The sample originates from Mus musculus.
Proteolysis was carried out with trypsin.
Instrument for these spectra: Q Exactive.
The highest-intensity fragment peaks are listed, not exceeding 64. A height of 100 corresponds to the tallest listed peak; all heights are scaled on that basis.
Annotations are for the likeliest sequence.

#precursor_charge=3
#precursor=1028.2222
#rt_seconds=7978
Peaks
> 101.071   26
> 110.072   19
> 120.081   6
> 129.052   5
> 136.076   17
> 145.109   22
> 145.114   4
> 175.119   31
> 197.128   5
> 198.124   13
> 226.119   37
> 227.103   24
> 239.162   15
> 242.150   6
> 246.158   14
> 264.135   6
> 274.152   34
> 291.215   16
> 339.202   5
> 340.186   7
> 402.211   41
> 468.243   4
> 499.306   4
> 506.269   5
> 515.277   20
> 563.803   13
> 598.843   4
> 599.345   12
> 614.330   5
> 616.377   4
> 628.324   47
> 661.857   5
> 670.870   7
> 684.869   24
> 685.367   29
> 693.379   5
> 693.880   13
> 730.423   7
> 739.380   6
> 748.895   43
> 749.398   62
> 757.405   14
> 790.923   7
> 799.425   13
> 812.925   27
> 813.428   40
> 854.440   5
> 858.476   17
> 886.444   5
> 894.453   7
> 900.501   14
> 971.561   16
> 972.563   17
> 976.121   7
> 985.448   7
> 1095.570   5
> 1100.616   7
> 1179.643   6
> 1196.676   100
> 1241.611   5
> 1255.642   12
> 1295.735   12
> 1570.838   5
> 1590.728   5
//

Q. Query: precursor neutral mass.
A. The m/z less the proton mass (1.00728), all multiplied by 3, is 3081.645 Da.

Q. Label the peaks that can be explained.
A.
- y1, 175.119
- y5, 616.377
- y6, 730.423
- y7, 858.476
- y8, 971.561
- y10, 1196.676
- y10^2+, 598.843
- y11, 1295.735
- b1, 274.152
- b2, 402.211
- b5, 900.501
- b6^2+, 515.277
- b7^2+, 563.803
- b8, 1255.642
- b8^2+, 628.324
- b9^2+, 684.869
- b10^2+, 748.895
- b11^2+, 812.925
- b12^2+, 894.453
- y5-NH3, 599.345
- y10-NH3, 1179.643
- b6-H2O^2+, 506.269
- a1, 246.158
- VP internal, 197.128
- QP-CO internal, 198.124
- QP internal, 226.119
- PE internal, 227.103
- LQ internal, 242.150
- PQL internal, 339.202
- PEL internal, 340.186
- PELQ internal, 468.243
- PEK(+144.10)EPE internal, 854.440
- Imm-Q, 101.071
- Imm-Y, 136.076
- tag ion, 145.109
- b9^2+ isotope, 685.367
- b10^2+ isotope, 749.398
- b11^2+ isotope, 813.428
- y8 isotope, 972.563

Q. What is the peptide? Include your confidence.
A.
#1 (+144.10)-EQPEK(+144.10)EPELQQYVPQLQNNTILR (confidence 0.99)